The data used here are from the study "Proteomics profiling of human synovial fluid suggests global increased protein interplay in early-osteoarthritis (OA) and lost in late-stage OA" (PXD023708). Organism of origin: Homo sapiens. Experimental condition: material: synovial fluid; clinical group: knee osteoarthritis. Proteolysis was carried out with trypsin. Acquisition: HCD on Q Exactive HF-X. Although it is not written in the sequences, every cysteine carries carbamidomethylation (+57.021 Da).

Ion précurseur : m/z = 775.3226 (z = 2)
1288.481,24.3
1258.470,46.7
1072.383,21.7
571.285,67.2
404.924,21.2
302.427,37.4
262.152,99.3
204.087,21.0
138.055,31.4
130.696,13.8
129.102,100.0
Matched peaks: 262.152 = y2, 571.285 = y5, 1072.383 = y9, 1258.470 = y10, 1288.481 = b10
Call: KYWN[Ammonia-loss]DCEPPDSR
Certainty: possible